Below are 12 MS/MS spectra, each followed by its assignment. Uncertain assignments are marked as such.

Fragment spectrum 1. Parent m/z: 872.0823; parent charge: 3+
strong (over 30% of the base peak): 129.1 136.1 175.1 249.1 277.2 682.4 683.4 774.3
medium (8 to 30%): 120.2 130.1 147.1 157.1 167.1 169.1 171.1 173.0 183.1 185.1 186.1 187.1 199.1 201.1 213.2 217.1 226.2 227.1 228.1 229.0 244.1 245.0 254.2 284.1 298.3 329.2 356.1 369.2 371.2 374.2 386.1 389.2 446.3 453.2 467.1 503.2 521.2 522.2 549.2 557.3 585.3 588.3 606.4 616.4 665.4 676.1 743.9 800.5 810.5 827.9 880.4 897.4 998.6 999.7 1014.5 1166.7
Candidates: unidentified

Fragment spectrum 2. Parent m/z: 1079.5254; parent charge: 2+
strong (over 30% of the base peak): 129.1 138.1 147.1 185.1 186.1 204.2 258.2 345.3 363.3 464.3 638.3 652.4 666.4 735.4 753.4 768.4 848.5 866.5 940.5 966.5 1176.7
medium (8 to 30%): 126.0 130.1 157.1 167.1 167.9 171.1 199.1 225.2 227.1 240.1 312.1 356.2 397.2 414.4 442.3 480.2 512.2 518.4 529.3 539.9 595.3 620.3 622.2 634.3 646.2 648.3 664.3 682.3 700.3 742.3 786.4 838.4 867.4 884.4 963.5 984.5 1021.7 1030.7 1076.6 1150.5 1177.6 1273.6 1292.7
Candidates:
1) ALEQSHSLPLPTPSSTS(ph)PTK (0.85)
2) ALEQSHSLPLPTPSST(ph)SPTK (0.05)
Bonds covered: 12 of 19 | Taxon: Mus musculus
Annotated peaks, taking the likeliest candidate: y1-H2O at 129.1; y1 at 147.1; a2 at 157.1; b2-H2O at 167.1; b2 at 185.1; y3 at 345.3; y4-H3PO4 or a4 at 414.4; b4 at 442.3; y4 or b5-NH3 at 512.2; b5 at 529.3; y5-H2O at 595.3; b6-H2O at 648.3; b6 at 666.4; y6-H2O at 682.3; y6 at 700.3; b7-H2O at 735.4; b7 at 753.4; y8-H3PO4 at 786.4; a8 at 838.4; b8-H2O at 848.5; b8 at 866.5; b8 iso1 at 867.4; y8 at 884.4; b9 at 963.5; y10-H3PO4 at 984.5; p-H3PO4 2+ at 1030.7; b10 at 1076.6; y12 at 1292.7

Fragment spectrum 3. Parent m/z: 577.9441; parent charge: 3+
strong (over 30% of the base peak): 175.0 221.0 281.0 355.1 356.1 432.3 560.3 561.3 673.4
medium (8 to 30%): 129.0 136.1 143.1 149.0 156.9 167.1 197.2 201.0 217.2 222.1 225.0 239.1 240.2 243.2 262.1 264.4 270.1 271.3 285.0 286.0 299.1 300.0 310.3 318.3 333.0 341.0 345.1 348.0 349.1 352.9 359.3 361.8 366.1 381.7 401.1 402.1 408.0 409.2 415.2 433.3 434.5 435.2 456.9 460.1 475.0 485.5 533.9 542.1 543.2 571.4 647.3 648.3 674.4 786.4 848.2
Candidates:
1) FS(ph)MEGISNILQSGIR (0.55)
2) FSMEGIS(ph)NILQSGIR (0.45)
Taxon: Mus musculus
Annotated peaks, taking the likeliest candidate: y1 at 175.0; y3 at 345.1; y4-NH3 at 415.2; y4 at 432.3; y4 iso1 at 433.3; y5 at 560.3; y5 iso1 at 561.3; b6-H3PO4 at 647.3; y6 at 673.4; y6 iso1 at 674.4; y7 at 786.4

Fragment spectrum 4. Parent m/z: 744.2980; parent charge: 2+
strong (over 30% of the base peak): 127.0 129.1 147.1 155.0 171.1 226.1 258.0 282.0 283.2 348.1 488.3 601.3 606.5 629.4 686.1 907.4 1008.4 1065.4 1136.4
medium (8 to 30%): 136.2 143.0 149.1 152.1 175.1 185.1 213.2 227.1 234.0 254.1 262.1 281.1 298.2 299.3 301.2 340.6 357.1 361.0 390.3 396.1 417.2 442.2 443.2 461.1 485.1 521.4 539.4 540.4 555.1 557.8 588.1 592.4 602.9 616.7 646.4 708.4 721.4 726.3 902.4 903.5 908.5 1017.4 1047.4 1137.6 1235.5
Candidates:
1) GPVAGTGEDSESS(ph)SK (0.55)
2) GPVAGTGEDSES(ph)SSK (0.25)
3) GPVAGTGEDSESSS(ph)K (0.15)
Taxon: Mus musculus
Annotated peaks, taking the likeliest candidate: a2 at 127.0; y1-H2O at 129.1; y1 at 147.1; b2 at 155.0; a3 at 226.1; y2 at 234.0; b3 at 254.1; y4-H3PO4 at 390.3; y4 at 488.3; b7 at 540.4; y7-H3PO4 at 721.4; y9-H3PO4 at 907.4; y9-H3PO4 iso1 at 908.5; y10-H3PO4 at 1008.4; y11-H3PO4 at 1065.4; y12-H3PO4 at 1136.4; y12-H3PO4 iso1 at 1137.6; y13-H3PO4 at 1235.5

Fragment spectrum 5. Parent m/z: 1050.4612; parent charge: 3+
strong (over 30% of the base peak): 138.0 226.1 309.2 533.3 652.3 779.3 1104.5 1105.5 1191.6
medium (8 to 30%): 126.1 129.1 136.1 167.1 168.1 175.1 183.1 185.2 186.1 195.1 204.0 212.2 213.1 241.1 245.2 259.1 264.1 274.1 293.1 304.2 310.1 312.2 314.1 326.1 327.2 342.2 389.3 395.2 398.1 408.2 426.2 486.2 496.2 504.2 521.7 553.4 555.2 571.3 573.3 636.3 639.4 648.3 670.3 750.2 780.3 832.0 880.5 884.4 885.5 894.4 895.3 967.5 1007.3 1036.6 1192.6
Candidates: not identified

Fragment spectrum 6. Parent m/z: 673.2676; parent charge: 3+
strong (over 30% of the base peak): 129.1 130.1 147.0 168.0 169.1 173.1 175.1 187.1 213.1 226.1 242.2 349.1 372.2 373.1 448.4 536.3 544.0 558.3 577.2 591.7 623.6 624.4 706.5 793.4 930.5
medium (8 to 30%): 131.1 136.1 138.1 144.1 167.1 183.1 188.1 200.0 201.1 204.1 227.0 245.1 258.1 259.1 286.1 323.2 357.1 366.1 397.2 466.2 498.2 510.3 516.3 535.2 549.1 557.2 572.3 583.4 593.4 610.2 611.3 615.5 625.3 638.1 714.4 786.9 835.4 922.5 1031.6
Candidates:
1) LQDSSDPDT(ph)GSEEEVSSR (0.45)
2) LQDS(ph)SDPDTGSEEEVSSR (0.20)
3) LQDSS(ph)DPDTGSEEEVSSR (0.15)
4) LQDSSDPDTGS(ph)EEEVSSR (0.10)
Taxon: Mus musculus
Annotated peaks, taking the likeliest candidate: y1 at 175.1; b2 at 242.2; y2-NH3 at 245.1; y3 at 349.1; b3 at 357.1; y4 at 448.4; b10 2+ at 549.1; y5 at 577.2; b11-H2O 2+ at 583.4; y11 2+ or y12-H3PO4 2+ at 638.1; y6 at 706.5; y7 at 835.4; y8 or b17 2+ at 922.5

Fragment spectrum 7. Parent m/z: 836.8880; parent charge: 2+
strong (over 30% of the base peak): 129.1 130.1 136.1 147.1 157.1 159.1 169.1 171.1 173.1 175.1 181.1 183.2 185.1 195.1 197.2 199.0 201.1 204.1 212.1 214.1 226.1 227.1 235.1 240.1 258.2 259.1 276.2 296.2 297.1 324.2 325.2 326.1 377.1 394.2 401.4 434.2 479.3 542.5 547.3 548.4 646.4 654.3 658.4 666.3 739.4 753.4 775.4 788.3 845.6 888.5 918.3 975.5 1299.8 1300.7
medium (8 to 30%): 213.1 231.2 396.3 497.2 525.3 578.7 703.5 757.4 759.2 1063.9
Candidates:
1) GS(ph)ISSGESIEVLGTEK (0.70)
2) GSISS(ph)GESIEVLGTEK (0.15)
3) GSIS(ph)SGESIEVLGTEK (0.10)
Taxon: Mus musculus
Annotated peaks, taking the likeliest candidate: y1-H2O at 129.1; y1 at 147.1; b3-H3PO4 at 240.1; y2 at 276.2; y3 at 377.1; y4 at 434.2; y5 at 547.3; y5 iso1 at 548.4; y6 at 646.4; y7-H2O at 757.4; y15-H3PO4 2+ at 759.2; y7 at 775.4; p-H3PO4 2+ at 788.3; y8 at 888.5; y9 at 975.5

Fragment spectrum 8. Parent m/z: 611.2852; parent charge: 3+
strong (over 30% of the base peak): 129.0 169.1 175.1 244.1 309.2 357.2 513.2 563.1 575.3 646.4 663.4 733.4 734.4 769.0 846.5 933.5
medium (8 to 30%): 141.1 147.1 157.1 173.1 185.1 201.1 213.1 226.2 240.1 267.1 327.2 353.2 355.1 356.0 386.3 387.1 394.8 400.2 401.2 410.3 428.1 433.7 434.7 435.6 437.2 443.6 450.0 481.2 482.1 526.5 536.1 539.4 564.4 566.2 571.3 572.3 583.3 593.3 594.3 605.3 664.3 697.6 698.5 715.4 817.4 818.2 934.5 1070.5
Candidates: no confident match

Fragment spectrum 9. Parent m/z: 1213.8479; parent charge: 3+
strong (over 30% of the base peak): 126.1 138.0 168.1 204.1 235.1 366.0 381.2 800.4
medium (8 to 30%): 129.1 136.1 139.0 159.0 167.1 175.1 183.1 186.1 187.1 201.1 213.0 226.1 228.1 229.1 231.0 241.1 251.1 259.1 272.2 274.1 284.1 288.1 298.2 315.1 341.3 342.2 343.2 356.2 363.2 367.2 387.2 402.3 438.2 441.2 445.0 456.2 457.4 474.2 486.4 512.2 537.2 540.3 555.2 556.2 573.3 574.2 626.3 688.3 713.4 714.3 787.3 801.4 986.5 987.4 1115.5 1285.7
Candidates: no peptide assigned

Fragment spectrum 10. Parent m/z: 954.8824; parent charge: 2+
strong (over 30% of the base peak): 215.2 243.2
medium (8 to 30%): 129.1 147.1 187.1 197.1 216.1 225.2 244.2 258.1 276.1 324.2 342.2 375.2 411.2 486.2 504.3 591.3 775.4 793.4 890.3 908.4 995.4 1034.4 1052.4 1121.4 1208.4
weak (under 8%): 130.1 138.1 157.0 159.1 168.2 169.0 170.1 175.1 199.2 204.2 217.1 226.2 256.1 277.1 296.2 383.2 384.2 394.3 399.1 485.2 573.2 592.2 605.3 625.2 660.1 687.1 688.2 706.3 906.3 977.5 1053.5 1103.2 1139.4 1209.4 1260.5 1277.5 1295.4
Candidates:
1) ELVSSSS(ph)SGSDSDSEVEK (0.50)
2) ELVSSS(ph)SSGSDSDSEVEK (0.20)
3) ELVSSSSS(ph)GSDSDSEVEK (0.15)
4) ELVSS(ph)SSSGSDSDSEVEK (0.05)
Taxon: Mus musculus
Annotated peaks, taking the likeliest candidate: y1-H2O at 129.1; y1 at 147.1; a2 at 215.2; b2-H2O at 225.2; b2 at 243.2; y2-H2O at 258.1; y2 at 276.1; b3-H2O at 324.2; b3 at 342.2; y3 at 375.2; b4-H2O at 411.2; y4-H2O at 486.2; y4 at 504.3; y5 at 591.3; y5 iso1 at 592.2; y6 at 706.3; y7-H2O or y15-H2O 2+ at 775.4; y7 at 793.4; y17 2+ or y8-H2O at 890.3; y8 at 908.4; y9-H2O at 977.5; y9 at 995.4; y10-H2O at 1034.4; y10 at 1052.4; y10 iso1 at 1053.5; y11-H2O at 1121.4; y11 at 1139.4; y12-H3PO4 at 1208.4; y12-H3PO4 iso1 at 1209.4; y13-H3PO4 at 1295.4

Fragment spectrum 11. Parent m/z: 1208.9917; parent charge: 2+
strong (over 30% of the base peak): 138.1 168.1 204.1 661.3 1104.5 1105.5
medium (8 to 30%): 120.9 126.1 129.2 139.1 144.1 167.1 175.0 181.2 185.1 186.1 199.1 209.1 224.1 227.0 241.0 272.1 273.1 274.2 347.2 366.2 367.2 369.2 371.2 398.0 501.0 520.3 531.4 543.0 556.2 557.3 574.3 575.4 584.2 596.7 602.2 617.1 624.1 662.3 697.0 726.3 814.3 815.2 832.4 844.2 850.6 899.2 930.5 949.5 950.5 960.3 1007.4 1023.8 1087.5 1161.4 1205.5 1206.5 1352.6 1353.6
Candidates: no confident match

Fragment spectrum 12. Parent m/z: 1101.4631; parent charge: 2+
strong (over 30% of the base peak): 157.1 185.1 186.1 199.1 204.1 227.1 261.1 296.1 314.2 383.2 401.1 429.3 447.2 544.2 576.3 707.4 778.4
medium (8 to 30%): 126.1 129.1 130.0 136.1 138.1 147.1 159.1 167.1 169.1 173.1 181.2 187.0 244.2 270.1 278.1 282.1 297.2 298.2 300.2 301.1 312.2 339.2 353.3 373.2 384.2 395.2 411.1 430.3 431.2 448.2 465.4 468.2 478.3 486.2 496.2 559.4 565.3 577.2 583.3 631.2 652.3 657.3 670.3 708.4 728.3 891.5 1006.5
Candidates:
1) SPESLSS(ph)PAMEDLAMEWGGK (0.65)
2) SPESLS(ph)SPAMEDLAMEWGGK (0.35)
Taxon: Mus musculus
Annotated peaks, taking the likeliest candidate: y1-H2O at 129.1; y1 at 147.1; a2 at 157.1; imm. W at 159.1; b2-H2O at 167.1; b2 at 185.1; y2 at 204.1; y3-NH3 at 244.2; y3 at 261.1; b3-H2O at 296.1; b3 at 314.2; a4 at 373.2; b4-H2O at 383.2; b4-H2O iso1 at 384.2; b4 at 401.1; y4-H2O at 429.3; y4 at 447.2; y4 iso1 at 448.2; a5 at 486.2; b5-H2O at 496.2; y5 at 576.3; y5 iso1 at 577.2; b6-H2O at 583.3; b7-H3PO4 at 670.3; y6 at 707.4; y7 at 778.4; y8 at 891.5; y9 at 1006.5

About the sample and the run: organism=Mus musculus. Measurements were performed with Orbitrap Fusion Lumos as the instrument. Low-resolution MS/MS; allow 0.5 m/z on fragment masses.